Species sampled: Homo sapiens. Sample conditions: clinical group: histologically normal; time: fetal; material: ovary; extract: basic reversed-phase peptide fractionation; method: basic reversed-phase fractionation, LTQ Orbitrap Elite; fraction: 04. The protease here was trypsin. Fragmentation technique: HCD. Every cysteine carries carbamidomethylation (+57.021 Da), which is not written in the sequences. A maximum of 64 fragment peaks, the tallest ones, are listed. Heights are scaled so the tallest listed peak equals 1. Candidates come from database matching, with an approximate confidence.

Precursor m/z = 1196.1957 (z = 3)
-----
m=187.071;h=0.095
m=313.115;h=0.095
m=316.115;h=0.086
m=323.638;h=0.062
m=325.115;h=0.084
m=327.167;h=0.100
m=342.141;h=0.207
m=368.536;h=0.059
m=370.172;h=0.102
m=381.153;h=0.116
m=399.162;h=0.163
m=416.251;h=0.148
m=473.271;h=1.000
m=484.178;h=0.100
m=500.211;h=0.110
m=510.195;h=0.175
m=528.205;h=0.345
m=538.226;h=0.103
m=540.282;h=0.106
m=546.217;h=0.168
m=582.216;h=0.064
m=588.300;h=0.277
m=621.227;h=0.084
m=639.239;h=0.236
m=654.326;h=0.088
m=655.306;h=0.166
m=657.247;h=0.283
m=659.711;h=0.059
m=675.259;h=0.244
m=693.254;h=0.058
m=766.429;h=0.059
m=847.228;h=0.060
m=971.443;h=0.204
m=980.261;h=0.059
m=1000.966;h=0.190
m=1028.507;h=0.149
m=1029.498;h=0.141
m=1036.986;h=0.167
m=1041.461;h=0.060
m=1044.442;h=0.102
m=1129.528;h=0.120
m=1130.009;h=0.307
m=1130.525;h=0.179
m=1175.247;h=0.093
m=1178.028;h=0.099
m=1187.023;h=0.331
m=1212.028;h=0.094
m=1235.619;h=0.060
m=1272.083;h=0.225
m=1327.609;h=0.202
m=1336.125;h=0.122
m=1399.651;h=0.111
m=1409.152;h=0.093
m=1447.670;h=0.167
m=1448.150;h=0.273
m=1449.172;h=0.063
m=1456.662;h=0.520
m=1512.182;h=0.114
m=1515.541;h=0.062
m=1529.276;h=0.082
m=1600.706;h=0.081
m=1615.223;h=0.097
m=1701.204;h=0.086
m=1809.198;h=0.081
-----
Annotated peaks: 187.07 -> GE internal | 316.12 -> GEE internal | 327.17 -> GPTA internal | 342.14 -> b5-H2O | 370.17 -> PGSQ internal | 399.16 -> b6-H2O | 416.25 -> y4 | 473.27 -> y5 | 528.21 -> b7-H2O | 540.28 -> PGSQGL internal | 546.22 -> b7 | 588.30 -> y6 | 657.25 -> b8-H2O | 675.26 -> b8 | 1029.50 -> y10 | 1036.99 -> y20++ | 1044.44 -> b12 | 1130.01 -> y22++ | 1130.53 -> y11 | 1178.03 -> y23-H2O++ | 1187.02 -> y23++ | 1272.08 -> y25++ | 1327.61 -> y26-NH3++ | 1336.13 -> y26++ | 1447.67 -> y29-H2O++ | 1448.15 -> y29-NH3++ | 1456.66 -> y29++ | 1512.18 -> y30-H2O++
Potential peptides:
1. SGGGTGEEPGSQGLNGEAGPEDSTRETPSQEN(+0.98)GPTAK [90%]
PTMs: deamidation on N32
Elemental formula: C142H224N44O65
Calculated monoisotopic mass: 3585.5575 Da
Cleavages seen: 12 of 36
Precursor neutral mass: 3585.565 Da
Order taken from the database: S1-E7, P9-S11, G13-L14, G16-E17, A18-E26, P28-E31, P34-K37